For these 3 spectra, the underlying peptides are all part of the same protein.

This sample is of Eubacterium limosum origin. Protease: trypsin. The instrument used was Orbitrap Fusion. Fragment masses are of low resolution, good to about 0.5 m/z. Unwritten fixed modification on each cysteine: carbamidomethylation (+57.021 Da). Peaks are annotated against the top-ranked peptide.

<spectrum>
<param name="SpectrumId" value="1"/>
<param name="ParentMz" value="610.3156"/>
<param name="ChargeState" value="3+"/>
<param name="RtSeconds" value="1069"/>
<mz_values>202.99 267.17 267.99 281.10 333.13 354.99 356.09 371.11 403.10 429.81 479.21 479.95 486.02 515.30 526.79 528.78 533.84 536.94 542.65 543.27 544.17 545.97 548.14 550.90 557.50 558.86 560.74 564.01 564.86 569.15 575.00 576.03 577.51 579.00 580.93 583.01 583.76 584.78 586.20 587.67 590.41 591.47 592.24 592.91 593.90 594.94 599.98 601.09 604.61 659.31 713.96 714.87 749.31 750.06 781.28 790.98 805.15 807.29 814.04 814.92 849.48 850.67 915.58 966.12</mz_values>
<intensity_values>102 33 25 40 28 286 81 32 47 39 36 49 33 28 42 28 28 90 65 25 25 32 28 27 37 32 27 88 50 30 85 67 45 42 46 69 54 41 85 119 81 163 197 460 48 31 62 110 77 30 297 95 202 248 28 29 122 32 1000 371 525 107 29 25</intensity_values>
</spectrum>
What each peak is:
- 814.04: y16++
- 849.48: y17++
- 713.96: y14++
- 749.31: y15++
- 592.24: y11++
- 805.15: y16-H2O++
- 202.99: b2
- 590.41: b12++
- 403.10: b4
- 479.21: y9++
Proposed peptides:
- MAEAGADILVAHMGLTTK - 99%

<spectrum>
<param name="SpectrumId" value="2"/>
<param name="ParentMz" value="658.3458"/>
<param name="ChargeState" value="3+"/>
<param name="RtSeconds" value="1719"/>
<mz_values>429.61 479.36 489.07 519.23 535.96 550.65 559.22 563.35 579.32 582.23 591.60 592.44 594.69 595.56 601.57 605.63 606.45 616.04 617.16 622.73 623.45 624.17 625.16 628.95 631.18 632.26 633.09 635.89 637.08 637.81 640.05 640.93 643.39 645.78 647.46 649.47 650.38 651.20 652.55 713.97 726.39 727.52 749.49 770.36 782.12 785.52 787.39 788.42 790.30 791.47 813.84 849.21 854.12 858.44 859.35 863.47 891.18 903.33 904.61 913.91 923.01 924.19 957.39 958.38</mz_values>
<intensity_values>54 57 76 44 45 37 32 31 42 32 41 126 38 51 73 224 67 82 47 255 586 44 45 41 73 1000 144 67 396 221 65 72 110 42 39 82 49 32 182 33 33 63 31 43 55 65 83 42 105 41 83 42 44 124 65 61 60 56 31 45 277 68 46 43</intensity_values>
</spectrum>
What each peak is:
- 632.26: y6-H2O
- 923.01: y18++
- 652.55: precursor-H2O+++
- 633.09: y6-H2O iso1
- 592.44: y11++
- 858.44: y8
- 790.30: b8
- 813.84: y16++
- 787.39: y7
- 616.04: y18+++
- 859.35: y8 iso1
- 903.33: b9
- 788.42: y7 iso1
- 791.47: b8 iso1
Proposed peptides:
- KM(ox)AEAGADILVAHMGLTTK - 99%

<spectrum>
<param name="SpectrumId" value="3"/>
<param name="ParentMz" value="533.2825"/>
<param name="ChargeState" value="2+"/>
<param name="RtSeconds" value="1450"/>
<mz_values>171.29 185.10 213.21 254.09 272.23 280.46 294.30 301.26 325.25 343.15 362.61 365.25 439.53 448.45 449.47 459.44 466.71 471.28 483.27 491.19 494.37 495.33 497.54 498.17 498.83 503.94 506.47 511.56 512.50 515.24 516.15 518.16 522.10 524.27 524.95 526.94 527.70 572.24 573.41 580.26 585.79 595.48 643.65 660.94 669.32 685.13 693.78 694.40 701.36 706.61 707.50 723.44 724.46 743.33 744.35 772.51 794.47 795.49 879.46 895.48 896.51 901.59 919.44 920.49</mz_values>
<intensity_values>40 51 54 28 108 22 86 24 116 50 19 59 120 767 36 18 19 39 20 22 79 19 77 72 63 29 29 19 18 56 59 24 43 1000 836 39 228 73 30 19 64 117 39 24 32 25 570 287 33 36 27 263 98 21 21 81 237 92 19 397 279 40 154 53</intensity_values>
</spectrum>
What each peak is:
- 524.27: precursor-H2O++
- 448.45: y8++
- 895.48: y8
- 896.51: y8 iso1
- 723.44: y6
- 794.47: y7
- 919.44: b9
- 439.53: y8-H2O++
- 595.48: y5
- 325.25: b4-H2O
- 272.23: b3
- 724.46: y6 iso1
- 795.49: y7 iso1
- 294.30: y2
- 772.51: b8
- 494.37: y4
- 365.25: y3
- 920.49: b9 iso1
- 171.29: b2
- 901.59: b9-H2O
- 471.28: b5
- 701.36: b7
- 495.33: y4 iso1
Proposed peptides:
- GITAQTEAFK - 99%

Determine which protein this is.
Phosphoenolpyruvate hydrolase family protein (B2M23_05605, A0AAC9QSX3).

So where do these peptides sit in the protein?
KMAEAGADILVAHMGLTTK (171-189), MAEAGADILVAHMGLTTK (172-189), GITAQTEAFK (263-272).

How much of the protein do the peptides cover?
Covered: 29 of 276 residues = 11%.